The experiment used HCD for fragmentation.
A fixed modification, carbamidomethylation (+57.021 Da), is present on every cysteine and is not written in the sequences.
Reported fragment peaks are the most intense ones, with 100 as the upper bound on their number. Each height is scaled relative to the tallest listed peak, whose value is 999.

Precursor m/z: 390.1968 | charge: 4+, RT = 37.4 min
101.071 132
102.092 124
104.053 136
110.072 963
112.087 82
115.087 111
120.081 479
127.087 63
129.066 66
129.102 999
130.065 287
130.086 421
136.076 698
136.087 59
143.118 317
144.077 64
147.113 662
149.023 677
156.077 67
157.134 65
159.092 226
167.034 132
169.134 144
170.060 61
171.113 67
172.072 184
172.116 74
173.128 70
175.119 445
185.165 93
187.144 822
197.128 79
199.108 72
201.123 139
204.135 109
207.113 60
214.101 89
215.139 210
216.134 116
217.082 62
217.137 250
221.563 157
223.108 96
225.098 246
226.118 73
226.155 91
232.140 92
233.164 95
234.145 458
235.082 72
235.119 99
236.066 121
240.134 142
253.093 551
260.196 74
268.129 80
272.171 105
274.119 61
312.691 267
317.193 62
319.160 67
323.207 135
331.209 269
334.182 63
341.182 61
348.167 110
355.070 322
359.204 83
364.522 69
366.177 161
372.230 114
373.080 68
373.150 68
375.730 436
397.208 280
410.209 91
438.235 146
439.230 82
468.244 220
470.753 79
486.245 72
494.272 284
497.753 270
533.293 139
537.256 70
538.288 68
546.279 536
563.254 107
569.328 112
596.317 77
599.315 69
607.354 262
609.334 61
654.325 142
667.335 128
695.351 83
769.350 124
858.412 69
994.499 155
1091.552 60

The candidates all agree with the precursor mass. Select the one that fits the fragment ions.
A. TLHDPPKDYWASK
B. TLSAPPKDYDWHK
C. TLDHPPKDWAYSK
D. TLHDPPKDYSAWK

(C)
Ion matches (b and y): 11 for A, 3 for B, 15 for C and 10 for D.

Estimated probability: 0.99
Fragment ions:
ion	m/z
imm(H)	110.072
y1-H2O	129.102
y1-NH3	130.086
imm(Y)	136.076
y1	147.113
imm(W)	159.092
a2	187.144
b2-H2O	197.128
y3^2+	199.108
b2	215.139
y2-H2O	216.134
y2	234.145
internal-PPK	323.207
internal-PKD	341.182
y9^3+	364.522
internal-LDH	366.177
internal-DWA	373.150
y3	397.208
y10^3+	410.209
internal-PPKD	438.235
y4	468.244
y12^3+	486.245
y8^2+	497.753
b9-NH3^2+	537.256
y9^2+	546.279
y5	654.325
internal-PPKDWA	695.351
y6	769.350
y8	994.499
y9	1091.552